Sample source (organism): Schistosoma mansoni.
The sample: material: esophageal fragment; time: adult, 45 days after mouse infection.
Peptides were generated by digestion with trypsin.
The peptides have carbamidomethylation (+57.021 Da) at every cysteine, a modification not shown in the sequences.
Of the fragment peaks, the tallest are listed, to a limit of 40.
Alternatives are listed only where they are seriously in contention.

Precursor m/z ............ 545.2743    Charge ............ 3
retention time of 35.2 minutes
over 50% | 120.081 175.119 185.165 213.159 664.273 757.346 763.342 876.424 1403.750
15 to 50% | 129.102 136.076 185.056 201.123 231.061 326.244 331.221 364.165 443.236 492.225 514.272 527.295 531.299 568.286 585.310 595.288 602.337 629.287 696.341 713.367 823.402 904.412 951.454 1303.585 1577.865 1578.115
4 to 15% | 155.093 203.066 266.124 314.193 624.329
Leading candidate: DDLREQFQAAERR (0.99)
Modifications: none
Elemental formula: C67H108N24O24
Bonds covered: 8 of 12
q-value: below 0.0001
Neutral mass: 1632.801 Da
Fragment matches:
- 120.081: F immonium
- 175.119: y1
- 203.066: a2
- 231.061: b2
- 314.193: y2-NH3
- 331.221: y2
- 443.236: y3-NH3
- 514.272: y4-NH3
- 527.295: LREQ internal
- 531.299: y4
- 585.310: y5-NH3
- 602.337: y5
- 629.287: b5
- 713.367: y6-NH3
- 757.346: b6
- 876.424: a7
- 904.412: b7
- 1303.585: b11
- 1403.750: y11